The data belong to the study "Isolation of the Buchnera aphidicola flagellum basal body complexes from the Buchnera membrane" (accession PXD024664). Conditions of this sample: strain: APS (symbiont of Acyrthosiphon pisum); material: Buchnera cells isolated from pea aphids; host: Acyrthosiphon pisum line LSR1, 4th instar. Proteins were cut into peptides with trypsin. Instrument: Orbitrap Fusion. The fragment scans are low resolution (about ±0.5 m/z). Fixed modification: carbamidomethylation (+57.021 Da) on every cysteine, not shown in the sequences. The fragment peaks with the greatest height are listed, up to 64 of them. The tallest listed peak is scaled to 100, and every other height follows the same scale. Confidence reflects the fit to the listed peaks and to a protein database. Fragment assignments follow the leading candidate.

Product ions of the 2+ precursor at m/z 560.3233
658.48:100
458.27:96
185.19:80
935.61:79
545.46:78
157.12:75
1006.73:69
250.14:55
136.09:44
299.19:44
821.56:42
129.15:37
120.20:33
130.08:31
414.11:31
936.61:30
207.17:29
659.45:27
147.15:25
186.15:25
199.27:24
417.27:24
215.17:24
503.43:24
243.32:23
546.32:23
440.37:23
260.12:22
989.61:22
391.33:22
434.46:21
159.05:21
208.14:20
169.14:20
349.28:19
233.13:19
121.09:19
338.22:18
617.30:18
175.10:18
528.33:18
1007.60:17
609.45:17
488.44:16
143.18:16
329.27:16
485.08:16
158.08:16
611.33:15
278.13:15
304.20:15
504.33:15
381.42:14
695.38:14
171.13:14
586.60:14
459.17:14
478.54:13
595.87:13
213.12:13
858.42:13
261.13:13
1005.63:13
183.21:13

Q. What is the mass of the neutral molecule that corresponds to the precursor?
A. (m/z − 1.00728) × 2 = 1118.632 Da.

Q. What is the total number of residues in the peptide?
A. It contains 10 residues.

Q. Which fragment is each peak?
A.
m/z 147.15: y1 +K
m/z 260.12: y2 +L
m/z 458.27: y4 +PT
m/z 545.46: y5 +S
m/z 658.48: y6 +L
m/z 821.56: y7 +Y
m/z 935.61: y8 +N
m/z 1006.73: y9 +A
m/z 185.19: b2 +IA
m/z 299.19: b3 +N
m/z 129.15: y1-H2O
m/z 440.37: y4-H2O
m/z 528.33: y5-NH3
m/z 989.61: y9-NH3
m/z 157.12: a2
m/z 136.09: imm. Y
m/z 459.17: y4 iso1
m/z 546.32: y5 iso1
m/z 659.45: y6 iso1
m/z 936.61: y8 iso1
m/z 1007.60: y9 iso1

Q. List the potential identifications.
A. IANYLSPTLK (confidence 0.99)

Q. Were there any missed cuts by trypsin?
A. Zero.

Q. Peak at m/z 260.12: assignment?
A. m/z 260.12: y2, the last 2 residues (LK), charge 1+.

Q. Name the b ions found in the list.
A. b2 and b3.

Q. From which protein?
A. Glutathione synthetase (gshB, P57612), residues 259 to 268.